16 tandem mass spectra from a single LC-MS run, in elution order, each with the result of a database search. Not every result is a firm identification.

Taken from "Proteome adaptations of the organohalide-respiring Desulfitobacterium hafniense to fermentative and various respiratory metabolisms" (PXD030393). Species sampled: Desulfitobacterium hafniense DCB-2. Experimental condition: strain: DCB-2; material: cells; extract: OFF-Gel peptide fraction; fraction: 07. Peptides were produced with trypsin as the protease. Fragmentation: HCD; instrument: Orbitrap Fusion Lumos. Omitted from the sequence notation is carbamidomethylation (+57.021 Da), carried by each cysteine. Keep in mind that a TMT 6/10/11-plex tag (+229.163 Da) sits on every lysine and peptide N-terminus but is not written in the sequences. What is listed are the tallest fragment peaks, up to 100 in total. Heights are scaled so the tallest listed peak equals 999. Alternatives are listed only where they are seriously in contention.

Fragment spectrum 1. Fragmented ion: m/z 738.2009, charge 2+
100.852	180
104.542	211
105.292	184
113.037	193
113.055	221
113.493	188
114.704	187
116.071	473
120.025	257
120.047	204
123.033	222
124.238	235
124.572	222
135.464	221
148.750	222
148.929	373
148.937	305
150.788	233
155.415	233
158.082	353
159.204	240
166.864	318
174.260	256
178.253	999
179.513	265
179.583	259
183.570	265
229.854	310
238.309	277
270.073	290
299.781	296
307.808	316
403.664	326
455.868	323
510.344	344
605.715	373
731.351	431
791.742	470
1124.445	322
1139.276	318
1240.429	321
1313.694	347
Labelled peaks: no ion series assigned
Call: no peptide assigned
Neutral mass: 1474.387 Da

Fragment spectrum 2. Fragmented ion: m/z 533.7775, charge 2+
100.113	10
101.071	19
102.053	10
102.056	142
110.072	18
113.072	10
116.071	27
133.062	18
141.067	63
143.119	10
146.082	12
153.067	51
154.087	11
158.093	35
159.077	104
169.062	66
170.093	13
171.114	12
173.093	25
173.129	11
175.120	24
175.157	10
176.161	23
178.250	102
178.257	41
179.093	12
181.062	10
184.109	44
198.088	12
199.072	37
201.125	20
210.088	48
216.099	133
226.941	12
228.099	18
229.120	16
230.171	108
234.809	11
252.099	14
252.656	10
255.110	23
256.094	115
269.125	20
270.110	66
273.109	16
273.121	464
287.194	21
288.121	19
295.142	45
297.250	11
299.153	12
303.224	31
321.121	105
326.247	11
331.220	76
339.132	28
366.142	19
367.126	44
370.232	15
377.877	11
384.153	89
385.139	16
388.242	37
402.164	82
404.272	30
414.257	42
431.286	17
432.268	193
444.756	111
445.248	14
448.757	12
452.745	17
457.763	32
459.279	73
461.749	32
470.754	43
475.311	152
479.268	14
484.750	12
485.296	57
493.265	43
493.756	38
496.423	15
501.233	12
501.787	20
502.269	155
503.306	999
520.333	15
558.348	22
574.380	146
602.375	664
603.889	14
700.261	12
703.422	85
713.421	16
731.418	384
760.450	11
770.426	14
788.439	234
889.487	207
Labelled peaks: no ion series assigned
Call: no reliable match
Neutral mass: 1065.540 Da

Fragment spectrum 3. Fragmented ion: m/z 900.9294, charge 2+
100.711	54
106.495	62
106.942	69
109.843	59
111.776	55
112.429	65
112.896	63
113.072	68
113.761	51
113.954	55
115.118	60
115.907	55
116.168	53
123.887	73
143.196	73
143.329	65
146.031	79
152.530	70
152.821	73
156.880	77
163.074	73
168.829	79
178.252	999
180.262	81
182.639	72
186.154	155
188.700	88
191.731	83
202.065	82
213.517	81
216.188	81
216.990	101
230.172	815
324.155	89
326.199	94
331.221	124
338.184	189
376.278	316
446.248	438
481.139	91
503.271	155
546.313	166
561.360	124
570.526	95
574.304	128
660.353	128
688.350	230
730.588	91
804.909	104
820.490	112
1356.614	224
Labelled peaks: no ion series assigned
Call: not identified
Neutral mass: 1799.844 Da

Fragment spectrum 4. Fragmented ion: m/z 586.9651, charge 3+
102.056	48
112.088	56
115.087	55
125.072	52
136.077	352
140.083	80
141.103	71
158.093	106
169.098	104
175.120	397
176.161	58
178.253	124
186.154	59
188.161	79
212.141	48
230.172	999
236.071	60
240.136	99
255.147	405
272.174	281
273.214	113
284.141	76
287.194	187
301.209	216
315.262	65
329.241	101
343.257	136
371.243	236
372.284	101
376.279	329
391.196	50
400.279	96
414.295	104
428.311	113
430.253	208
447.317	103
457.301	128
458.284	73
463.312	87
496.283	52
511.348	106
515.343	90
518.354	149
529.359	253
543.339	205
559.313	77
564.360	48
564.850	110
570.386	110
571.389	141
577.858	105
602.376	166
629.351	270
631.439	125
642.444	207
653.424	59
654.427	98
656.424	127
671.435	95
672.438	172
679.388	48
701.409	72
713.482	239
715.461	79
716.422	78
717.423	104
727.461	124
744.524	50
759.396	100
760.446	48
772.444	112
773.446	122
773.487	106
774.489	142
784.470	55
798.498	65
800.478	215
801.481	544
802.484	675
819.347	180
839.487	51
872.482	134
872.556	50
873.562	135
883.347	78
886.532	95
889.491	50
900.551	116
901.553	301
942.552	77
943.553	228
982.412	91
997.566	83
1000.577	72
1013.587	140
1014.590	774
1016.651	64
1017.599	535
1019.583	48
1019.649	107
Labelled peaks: 175.12 (y1 +R); 391.20 (y3 +SE); 883.35 (y7); 329.24 (b1 +V); 428.31 (b2 +V); 529.36 (b3 +T); 642.44 (b4 +L); 713.48 (b5 +A); 158.09 (y1-NH3); 819.35 (y7-CH4SO); 982.41 (y8-CH4SO); 511.35 (b3-H2O); 102.06 (imm(E)); 112.09 (imm(R-NH3)); 136.08 (imm(Y)); 230.17 (tag ion)
Call: VVTLAYGCQM(ox)SER [85%]
Share of listed intensity explained: 22%; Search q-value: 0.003; Neutral mass: 1757.873 Da

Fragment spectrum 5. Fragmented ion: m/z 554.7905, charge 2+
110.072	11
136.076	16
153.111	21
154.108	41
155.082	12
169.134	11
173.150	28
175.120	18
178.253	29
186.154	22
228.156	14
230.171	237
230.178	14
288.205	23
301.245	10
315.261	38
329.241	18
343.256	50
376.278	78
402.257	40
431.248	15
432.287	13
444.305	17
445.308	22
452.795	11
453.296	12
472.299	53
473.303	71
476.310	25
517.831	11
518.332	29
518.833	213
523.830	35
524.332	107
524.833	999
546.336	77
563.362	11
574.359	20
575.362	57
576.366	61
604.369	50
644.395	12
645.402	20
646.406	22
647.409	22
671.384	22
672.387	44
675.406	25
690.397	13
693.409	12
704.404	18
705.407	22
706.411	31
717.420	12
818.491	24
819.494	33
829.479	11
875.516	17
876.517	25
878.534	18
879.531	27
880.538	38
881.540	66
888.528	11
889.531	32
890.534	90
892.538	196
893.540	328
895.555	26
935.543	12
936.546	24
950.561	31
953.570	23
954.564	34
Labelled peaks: no ion series assigned
Call: not identified
Neutral mass: 1107.566 Da

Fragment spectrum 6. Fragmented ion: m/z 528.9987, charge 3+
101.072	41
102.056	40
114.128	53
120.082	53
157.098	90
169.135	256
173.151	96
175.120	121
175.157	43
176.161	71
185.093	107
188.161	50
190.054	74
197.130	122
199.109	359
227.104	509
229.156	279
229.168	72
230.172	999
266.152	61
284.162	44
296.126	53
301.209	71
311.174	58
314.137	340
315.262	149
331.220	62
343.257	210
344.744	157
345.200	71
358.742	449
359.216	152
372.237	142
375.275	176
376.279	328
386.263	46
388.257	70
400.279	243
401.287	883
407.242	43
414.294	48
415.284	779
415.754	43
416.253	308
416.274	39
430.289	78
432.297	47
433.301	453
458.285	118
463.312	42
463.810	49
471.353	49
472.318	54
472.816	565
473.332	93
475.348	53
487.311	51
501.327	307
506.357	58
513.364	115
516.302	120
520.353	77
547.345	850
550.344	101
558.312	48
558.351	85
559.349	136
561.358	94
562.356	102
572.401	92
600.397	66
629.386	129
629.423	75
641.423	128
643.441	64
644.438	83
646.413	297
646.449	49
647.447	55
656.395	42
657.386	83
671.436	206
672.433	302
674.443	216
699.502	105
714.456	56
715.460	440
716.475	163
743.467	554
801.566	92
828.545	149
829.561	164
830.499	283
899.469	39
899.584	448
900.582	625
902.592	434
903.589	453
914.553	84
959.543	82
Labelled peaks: 376.28 (y1 +K); 475.35 (y2 +V); 572.40 (y3 +P); 629.42 (y4 +G); 301.21 (b1 +A); 400.28 (b2 +V); 513.36 (b3 +I); 641.42 (b4 +Q); 101.07 (imm(Q)); 102.06 (imm(E)); 230.17 (tag ion)
Call: AVIQVSEGPVK [85%]
Share of listed intensity explained: 12%; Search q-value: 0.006; Neutral mass: 1583.974 Da

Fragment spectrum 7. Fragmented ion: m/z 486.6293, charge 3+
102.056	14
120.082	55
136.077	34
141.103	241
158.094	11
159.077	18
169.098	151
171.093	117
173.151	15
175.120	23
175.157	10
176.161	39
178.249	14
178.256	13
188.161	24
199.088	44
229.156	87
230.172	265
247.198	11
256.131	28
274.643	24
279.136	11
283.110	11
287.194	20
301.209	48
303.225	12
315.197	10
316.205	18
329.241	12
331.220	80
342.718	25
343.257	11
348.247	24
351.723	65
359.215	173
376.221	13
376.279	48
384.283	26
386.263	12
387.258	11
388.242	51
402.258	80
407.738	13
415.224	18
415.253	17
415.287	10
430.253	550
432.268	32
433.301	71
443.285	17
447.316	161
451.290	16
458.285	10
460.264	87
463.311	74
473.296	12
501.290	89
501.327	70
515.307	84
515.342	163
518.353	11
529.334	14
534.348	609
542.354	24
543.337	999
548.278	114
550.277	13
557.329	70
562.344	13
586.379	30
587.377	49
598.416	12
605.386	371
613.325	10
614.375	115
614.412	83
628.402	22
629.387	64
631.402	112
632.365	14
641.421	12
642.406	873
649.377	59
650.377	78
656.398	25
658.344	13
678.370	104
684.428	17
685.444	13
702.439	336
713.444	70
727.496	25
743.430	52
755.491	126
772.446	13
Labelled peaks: no ion series assigned
Call: no peptide assigned
Neutral mass: 1456.866 Da

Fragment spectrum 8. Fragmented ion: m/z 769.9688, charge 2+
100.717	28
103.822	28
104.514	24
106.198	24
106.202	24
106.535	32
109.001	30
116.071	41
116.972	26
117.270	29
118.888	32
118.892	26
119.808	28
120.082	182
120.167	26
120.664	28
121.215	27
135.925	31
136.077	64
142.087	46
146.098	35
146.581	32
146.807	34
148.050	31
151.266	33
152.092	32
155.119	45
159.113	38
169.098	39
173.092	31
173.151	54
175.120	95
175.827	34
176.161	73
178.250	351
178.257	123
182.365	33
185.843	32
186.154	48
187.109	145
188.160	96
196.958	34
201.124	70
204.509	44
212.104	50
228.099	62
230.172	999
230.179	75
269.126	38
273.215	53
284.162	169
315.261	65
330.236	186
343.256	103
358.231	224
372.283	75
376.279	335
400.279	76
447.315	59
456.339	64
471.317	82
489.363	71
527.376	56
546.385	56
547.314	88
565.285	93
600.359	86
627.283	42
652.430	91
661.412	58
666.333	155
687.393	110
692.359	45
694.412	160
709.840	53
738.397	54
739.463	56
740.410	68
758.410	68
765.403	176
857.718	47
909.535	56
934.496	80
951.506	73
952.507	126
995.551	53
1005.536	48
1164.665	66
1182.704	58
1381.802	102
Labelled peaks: 376.28 (y1 +K); 489.36 (y2 +L); 652.43 (y3 +Y); 739.46 (y4 +S); 358.23 (b1 +Q); 471.32 (b2 +I); 600.36 (b3 +E); 687.39 (b4 +S); 330.24 (a1); 136.08 (imm(Y)); 230.17 (tag ion)
Call: QIESISYLK [95%]
Share of listed intensity explained: 31%; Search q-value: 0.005; Neutral mass: 1537.923 Da

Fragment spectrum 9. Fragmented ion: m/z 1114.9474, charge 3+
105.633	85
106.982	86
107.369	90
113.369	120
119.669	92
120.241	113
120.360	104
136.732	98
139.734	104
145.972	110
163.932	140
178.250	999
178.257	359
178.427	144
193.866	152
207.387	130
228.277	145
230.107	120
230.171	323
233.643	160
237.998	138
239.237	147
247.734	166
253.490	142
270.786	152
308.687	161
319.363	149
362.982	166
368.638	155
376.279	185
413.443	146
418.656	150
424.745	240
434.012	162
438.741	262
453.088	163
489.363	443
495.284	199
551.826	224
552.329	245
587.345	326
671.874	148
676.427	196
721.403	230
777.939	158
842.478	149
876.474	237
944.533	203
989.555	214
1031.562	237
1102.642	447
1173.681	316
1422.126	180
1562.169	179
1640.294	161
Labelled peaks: no ion series assigned
Call: unassigned
Neutral mass: 3341.820 Da

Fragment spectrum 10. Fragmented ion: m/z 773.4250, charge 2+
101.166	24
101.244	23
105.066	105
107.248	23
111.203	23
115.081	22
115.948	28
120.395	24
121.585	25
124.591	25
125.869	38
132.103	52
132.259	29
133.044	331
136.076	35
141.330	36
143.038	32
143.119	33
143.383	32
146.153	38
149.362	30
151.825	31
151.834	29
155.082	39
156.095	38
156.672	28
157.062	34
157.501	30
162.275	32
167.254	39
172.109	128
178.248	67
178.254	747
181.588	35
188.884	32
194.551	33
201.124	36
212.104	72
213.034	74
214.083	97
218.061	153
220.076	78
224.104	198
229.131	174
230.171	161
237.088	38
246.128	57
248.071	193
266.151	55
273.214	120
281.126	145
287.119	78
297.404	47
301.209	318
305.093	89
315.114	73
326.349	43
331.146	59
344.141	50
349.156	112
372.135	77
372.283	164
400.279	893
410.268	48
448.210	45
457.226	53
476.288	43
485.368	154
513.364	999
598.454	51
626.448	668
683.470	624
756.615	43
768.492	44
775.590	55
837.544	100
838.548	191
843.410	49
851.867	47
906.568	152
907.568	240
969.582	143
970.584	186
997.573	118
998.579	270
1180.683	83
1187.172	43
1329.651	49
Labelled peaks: no ion series assigned
Call: unassigned
Neutral mass: 1544.835 Da

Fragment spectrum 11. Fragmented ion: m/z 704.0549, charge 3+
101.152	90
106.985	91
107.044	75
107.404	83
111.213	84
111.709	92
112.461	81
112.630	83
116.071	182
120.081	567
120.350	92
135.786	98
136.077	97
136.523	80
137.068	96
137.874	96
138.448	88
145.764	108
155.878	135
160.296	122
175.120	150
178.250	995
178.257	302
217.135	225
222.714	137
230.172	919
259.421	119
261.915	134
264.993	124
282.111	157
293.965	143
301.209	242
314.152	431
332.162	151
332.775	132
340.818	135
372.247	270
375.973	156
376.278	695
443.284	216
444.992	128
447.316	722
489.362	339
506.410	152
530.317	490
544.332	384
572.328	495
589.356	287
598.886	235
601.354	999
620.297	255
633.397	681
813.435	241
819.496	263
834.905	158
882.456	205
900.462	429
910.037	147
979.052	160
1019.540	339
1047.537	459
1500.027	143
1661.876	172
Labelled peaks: 376.28 (y1 +K); 447.32 (y2 +A); 633.40 (y3 +W); 819.50 (y5 +SV); 530.32 (b3 +NSV); 601.35 (b4 +A); 813.44 (b6 +PD); 900.46 (b7 +S); 1047.54 (b8 +F); 882.46 (b7-H2O); 1019.54 (a8); 314.15 (internal-SFP-H2O); 332.16 (internal-SFP); 120.08 (imm(F)); 230.17 (tag ion)
Call: NSVAPDSFPFSVWAK [99%]
Share of listed intensity explained: 47%; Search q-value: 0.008; Neutral mass: 2109.143 Da

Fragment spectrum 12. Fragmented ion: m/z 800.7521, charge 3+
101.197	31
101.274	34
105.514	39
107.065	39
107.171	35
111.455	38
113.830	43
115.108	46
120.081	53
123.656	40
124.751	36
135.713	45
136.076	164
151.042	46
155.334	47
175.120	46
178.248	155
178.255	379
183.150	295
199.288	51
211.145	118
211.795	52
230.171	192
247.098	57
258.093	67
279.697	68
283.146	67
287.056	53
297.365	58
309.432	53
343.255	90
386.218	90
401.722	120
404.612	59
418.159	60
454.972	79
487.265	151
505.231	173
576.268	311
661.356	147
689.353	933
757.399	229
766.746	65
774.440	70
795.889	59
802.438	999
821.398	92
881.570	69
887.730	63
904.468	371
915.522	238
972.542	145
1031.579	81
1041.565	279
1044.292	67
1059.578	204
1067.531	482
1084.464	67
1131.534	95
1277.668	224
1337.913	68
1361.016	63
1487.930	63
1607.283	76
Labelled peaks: 175.12 (y1 +R); 821.40 (y8); 1131.53 (y10 +YF); 505.23 (b2 +CD); 576.27 (b3 +A); 689.35 (b4 +L); 802.44 (b5 +L); 915.52 (b6 +L); 972.54 (b7 +G); 1059.58 (b8 +S); 386.22 (y4-CH4SO); 487.27 (y5-CH4SO); 757.40 (y8-CH4SO); 904.47 (y9-CH4SO); 1067.53 (y10-CH4SO); 1277.67 (y12-CH4SO); 1041.57 (b8-H2O); 661.36 (a4); 774.44 (a5); 1031.58 (a8); 183.15 (internal-PI-CO); 211.15 (internal-PI); 120.08 (imm(F)); 136.08 (imm(Y)); 230.17 (tag ion)
Call: CDALLLGSPIYFGNVTGAM(ox)R [98%]
Share of listed intensity explained: 70%; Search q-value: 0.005; Neutral mass: 2399.234 Da

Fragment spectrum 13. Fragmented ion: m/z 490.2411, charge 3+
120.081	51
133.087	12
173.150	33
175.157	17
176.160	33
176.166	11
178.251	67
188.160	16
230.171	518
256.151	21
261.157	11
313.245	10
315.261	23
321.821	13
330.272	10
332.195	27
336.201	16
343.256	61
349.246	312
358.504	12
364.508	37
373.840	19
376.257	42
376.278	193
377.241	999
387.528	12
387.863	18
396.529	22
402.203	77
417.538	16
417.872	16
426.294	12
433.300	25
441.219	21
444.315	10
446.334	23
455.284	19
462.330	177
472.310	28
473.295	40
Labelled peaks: no ion series assigned
Call: no peptide assigned
Neutral mass: 1467.701 Da

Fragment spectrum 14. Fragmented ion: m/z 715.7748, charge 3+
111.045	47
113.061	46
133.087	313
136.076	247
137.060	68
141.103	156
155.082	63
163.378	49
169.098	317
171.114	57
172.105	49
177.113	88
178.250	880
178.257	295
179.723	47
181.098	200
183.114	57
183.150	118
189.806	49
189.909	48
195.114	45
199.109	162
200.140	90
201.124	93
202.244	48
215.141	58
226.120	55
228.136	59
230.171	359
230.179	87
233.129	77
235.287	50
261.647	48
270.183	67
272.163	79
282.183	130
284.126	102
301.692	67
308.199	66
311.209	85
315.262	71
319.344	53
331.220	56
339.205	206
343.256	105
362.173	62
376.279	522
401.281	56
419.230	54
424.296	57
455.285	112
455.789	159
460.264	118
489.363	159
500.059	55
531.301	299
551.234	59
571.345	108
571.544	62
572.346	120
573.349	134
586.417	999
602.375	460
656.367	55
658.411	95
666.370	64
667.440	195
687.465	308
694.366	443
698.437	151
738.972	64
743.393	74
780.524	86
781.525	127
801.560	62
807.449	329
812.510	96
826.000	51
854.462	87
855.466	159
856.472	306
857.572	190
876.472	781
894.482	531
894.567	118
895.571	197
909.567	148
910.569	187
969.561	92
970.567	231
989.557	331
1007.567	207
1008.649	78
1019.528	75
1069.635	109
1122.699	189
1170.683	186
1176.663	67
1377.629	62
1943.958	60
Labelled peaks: 376.28 (y1 +K); 489.36 (y2 +L); 586.42 (y3 +P); 687.47 (y4 +T); 857.57 (y6 +GL); 331.22 (b1 +T); 460.26 (b2 +E); 531.30 (b3 +A); 694.37 (b4 +Y); 807.45 (b5 +L); 894.48 (b6 +S); 1007.57 (b7 +I); 876.47 (b6-H2O); 989.56 (b7-H2O); 666.37 (a4); 272.16 (internal-GLT); 282.18 (internal-IPA); 339.21 (internal-PALG); 136.08 (imm(Y)); 230.17 (tag ion)
Call: TEAYLSIPALGLTPLK [99%]
Share of listed intensity explained: 40%; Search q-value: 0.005; Neutral mass: 2144.303 Da
Likely co-fragmented peptide: LGPGLININIPPLPEK (3+), giving 602.38 (y3); 667.44 (b5); 780.52 (b6); 812.51 (y5); 894.57 (b7); 909.57 (y6)

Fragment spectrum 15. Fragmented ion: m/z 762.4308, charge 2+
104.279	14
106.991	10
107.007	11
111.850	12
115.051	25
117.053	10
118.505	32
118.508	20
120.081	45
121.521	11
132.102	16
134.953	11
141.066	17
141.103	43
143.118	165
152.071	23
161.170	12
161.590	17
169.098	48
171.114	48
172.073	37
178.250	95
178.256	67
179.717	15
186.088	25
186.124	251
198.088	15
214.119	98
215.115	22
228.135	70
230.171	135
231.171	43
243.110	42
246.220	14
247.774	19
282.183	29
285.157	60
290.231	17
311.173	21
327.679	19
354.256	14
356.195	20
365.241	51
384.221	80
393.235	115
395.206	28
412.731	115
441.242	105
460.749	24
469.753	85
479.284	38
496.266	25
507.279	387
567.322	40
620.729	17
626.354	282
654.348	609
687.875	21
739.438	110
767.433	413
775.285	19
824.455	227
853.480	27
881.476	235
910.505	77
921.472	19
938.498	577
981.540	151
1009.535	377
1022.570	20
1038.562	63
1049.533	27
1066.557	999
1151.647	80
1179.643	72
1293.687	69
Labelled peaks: no ion series assigned
Call: unassigned
Neutral mass: 1522.847 Da

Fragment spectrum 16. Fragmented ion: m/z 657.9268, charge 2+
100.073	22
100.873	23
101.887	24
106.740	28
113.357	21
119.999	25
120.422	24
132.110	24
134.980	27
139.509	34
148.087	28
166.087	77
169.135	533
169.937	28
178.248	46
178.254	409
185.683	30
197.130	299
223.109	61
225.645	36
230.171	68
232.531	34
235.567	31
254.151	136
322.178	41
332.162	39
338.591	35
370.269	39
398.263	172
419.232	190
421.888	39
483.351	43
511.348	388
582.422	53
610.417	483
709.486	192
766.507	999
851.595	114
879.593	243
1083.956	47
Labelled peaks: no ion series assigned
Call: not identified
Neutral mass: 1313.839 Da